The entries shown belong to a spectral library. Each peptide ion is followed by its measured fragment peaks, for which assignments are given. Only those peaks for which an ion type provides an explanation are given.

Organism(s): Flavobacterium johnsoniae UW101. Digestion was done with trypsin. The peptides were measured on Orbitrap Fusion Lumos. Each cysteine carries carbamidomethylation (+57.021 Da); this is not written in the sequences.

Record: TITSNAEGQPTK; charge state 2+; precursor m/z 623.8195
187.14 999 = a2; 1032.50 655 = y10; 215.14 286 = b2; 345.21 222 = y3;
931.45 165 = y9; 730.37 160 = y7; 844.42 159 = y8; 530.29 153 = y5;
659.34 121 = y6; 248.16 68 = y2; 374.17 61 = internal TSNA; 456.25 57 = y4-NH3
Probability correct: 99%

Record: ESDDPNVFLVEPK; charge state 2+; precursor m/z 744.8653
244.17 999 = y2; 1042.59 833 = y9; 355.20 656 = y3-H2O; 212.10 607 = internal PN;
732.43 559 = y6; 585.36 330 = y5; 311.17 321 = internal PNV; 472.28 307 = y4;
945.54 253 = y8; 373.21 251 = y3; 314.10 247 = b3-H2O; 831.50 233 = y7;
521.80 212 = y9²⁺; 199.07 211 = b2-H2O; 226.16 190 = y2-H2O; 739.29 188 = b7-H2O;
147.11 177 = y1; 231.06 168 = internal DD; 318.09 162 = internal SDD; 458.24 161 = internal PNVF;
189.09 160 = a2; 129.10 147 = y1-H2O; 1158.63 132 = y10 13C; 1157.62 130 = y10;
670.39 128 = internal PNVFLV; 360.23 124 = internal VFL; 429.12 113 = b4-H2O; 757.31 111 = b7;
217.08 107 = b2; 640.22 103 = b6-H2O
Probability correct: 99%

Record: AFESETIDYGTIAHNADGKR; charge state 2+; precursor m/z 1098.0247
1417.68 999 = y13; 1302.65 825 = y12; 360.24 812 = y3; 1139.59 764 = y11;
868.44 728 = y8; 797.40 476 = y7; 219.11 326 = b2; 1530.76 314 = y14;
191.12 297 = a2; 1631.81 255 = y15; 981.52 255 = y9; 660.34 249 = y6;
175.12 217 = y1; 1082.57 199 = y10; 348.16 156 = b3; 665.28 155 = b6;
647.27 153 = b6-H2O; 1089.51 131 = precursor-NH3²⁺; 546.30 123 = y5; 475.26 119 = y4;
760.35 96 = b7-H2O; 564.23 96 = b5; 318.13 95 = internal SET; 651.83 90 = y12²⁺;
435.19 90 = b4; 546.22 90 = b5-H2O; 1285.64 89 = y12-H2O 13C; 1399.66 88 = y13-H2O;
1836.81 87 = b17 13C; 277.12 85 = internal FE; 1122.57 82 = y11-NH3; 924.45 81 = y17²⁺;
364.15 80 = internal FES; 893.39 80 = b8; 217.08 78 = internal ES; 300.12 73 = internal SET-H2O;
1284.64 72 = y12-H2O; 1121.58 72 = y11-H2O; 417.18 70 = b4-H2O; 1835.80 70 = b17;
816.41 70 = y15²⁺; 1089.02 62 = precursor-H2O²⁺; 1512.75 58 = y14-H2O; 980.46 54 = y18-NH3²⁺;
199.07 53 = internal ES-H2O; 915.94 48 = y17-NH3²⁺; 642.83 46 = y12-H2O²⁺; 851.41 45 = y8-NH3
Probability correct: 99%